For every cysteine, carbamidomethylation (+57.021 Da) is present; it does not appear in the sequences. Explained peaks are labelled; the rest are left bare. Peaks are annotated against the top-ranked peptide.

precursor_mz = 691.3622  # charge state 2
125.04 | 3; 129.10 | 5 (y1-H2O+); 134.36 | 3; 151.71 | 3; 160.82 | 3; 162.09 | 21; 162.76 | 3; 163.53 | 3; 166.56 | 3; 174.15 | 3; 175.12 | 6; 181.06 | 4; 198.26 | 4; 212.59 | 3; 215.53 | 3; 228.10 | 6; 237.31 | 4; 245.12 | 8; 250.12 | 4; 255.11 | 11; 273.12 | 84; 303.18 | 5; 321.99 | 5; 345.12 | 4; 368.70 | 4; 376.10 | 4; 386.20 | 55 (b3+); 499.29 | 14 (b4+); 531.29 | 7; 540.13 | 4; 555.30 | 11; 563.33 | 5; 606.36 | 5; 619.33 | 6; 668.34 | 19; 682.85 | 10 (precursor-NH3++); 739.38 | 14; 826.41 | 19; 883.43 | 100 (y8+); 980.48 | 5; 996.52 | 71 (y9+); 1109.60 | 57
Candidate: KEQLDSGHRPSK, uncertain, 60%
Neutral mass: 1380.710 Da

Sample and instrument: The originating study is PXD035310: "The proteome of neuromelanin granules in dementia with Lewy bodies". The sample was taken from Homo sapiens. Exploratory study of the proteome of neuromelanin granules and the surrounding substantia nigra tissue, isolated by laser microdissection from post-mortem brains of dementia with Lewy bodies cases and healthy controls. Global label-free data-dependent proteomics was validated by targeted parallel reaction monitoring. Peptides were generated by digestion with trypsin. Fragment spectra were generated by HCD and measured on Orbitrap Fusion Lumos.